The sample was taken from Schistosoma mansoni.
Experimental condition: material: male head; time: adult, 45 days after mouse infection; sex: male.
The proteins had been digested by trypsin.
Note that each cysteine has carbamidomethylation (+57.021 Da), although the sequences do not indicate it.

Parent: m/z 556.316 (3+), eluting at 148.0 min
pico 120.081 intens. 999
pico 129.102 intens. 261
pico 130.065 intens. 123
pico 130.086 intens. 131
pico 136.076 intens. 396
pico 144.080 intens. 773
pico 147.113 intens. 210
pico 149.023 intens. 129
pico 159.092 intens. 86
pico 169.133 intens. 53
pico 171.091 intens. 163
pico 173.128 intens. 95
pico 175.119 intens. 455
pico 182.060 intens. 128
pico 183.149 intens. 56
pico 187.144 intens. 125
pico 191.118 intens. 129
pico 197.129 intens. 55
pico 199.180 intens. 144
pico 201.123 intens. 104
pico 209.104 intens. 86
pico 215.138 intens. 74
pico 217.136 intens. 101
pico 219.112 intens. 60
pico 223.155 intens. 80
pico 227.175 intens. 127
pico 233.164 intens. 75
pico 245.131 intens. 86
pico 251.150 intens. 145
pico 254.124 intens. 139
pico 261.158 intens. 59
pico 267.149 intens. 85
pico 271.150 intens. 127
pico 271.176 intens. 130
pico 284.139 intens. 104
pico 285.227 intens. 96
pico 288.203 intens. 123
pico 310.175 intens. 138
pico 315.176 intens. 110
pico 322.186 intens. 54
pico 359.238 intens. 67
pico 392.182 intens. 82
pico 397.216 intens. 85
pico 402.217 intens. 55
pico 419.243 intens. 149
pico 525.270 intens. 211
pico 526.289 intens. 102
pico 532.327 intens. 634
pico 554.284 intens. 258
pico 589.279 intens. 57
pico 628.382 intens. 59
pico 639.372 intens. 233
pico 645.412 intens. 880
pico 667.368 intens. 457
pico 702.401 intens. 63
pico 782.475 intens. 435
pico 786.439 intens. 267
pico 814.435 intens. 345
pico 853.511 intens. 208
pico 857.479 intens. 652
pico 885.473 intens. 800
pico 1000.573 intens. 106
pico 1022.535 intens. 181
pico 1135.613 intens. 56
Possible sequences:
  NRPWLFAHLLMIR, 99%
Molecular formula: C79H123N23O15S
Calculated mass: 1665.9290 Da
Share of listed intensity explained: 70%
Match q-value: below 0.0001
From protein: Putative synapsin (A0A3Q0KL50)
Taxon: Schistosoma mansoni
Measured neutral mass: 1665.926 Da
Marked peaks:
* 175.119 = y1 +R
* 288.203 = y2 +I
* 419.243 = y3 +M
* 532.327 = y4 +L
* 645.412 = y5 +L
* 782.475 = y6 +H
* 853.511 = y7 +A
* 1000.573 = y8 +F
* 271.150 = b2 +NR
* 554.284 = b4 +PW
* 667.368 = b5 +L
* 814.435 = b6 +F
* 885.473 = b7 +A
* 1022.535 = b8 +H
* 1135.613 = b9 +L
* 271.176 = y2-NH3
* 402.217 = y3-NH3
* 628.382 = y5-NH3
* 254.124 = b2-NH3
* 526.289 = a4
* 639.372 = a5
* 786.439 = a6
* 857.479 = a7
* 191.118 = FA-CO internal
* 199.180 = LL-CO internal
* 209.104 = AH internal
* 217.136 = LM-CO internal
* 219.112 = FA internal
* 223.155 = HL-CO internal
* 227.175 = LL internal
* 233.164 = LF-CO internal
* 245.131 = LM internal
* 251.150 = HL internal
* 261.158 = LF internal
* 284.139 = PW internal
* 322.186 = AHL internal
* 120.081 = imm(F)
* 159.092 = imm(W)